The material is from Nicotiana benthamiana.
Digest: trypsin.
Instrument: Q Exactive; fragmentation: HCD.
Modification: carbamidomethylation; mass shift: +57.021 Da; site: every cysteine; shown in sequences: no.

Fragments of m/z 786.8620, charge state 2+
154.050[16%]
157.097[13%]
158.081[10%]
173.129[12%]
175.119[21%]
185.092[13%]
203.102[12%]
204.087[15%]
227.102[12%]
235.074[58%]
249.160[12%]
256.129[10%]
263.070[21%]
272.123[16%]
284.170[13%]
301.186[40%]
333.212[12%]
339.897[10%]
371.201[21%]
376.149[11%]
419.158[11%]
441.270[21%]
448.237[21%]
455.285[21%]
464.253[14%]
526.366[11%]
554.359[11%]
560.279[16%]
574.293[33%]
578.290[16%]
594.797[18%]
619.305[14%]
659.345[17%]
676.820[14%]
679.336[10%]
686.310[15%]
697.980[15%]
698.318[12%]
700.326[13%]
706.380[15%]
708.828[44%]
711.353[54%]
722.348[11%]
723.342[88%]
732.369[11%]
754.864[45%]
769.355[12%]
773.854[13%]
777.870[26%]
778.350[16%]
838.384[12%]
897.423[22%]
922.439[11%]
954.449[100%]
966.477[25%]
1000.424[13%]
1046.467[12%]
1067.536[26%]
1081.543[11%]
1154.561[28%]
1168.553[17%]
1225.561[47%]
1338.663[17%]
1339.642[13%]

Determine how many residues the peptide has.
It contains 14 residues.

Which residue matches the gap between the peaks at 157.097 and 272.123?
With a residue mass of 115.027, aspartate (D) matches the gap of 115.026.

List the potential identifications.
GVDM[Oxidation]SIGWHGNVER
Confidence: 99%
Other candidates: none found

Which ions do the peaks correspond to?
157.097 = b_2, 175.119 = y_1, 272.123 = b_3, 419.158 = b_4, 574.293 = y_5, 711.353 = y_6, 754.864 = prec-CH4SO(2+), 778.350 = prec-NH3(2+), 897.423 = y_7, 954.449 = y_8, 1067.536 = y_9, 1154.561 = y_10